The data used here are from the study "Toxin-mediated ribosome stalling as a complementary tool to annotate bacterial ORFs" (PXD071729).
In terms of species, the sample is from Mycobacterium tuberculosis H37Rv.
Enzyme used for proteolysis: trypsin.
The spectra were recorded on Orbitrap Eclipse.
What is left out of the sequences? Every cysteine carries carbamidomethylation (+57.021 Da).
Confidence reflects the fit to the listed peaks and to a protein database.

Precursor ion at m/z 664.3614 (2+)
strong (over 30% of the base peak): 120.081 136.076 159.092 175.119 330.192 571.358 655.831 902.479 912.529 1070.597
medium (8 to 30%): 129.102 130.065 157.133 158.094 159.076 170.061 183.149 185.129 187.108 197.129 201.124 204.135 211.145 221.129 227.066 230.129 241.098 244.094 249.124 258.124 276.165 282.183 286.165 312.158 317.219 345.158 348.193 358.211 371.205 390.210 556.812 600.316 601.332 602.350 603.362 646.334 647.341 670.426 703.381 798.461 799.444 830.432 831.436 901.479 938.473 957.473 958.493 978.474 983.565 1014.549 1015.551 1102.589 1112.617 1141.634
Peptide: WASANQVPVVTR [99%]
Elemental formula: C59H94N18O17 | Calculated mass: 1326.7044 Da | Precursor mass error: +2.9 ppm | Matched intensity: 36% | From protein: Probable oxidoreductase (Rv1257c, Q11061) | Taxon: Mycobacterium tuberculosis
Interpreted peaks: y1-NH3 = 158.094, Imm-W = 159.092, y1 = 175.119, a2 = 230.129, b2 = 258.124, y2 = 276.165, b3 = 345.158, y3-NH3 = 358.211, y5 = 571.358, y6 = 670.426, y8 = 912.529, y9 = 983.565, y10 = 1070.597, y11 = 1141.634
Apparently also in the isolation window: DVPLAQTPDTLR, charge 2, m/z 663.36; its peaks: b3 = 312.158, y5 = 601.332, y7 = 830.432, y8 = 901.479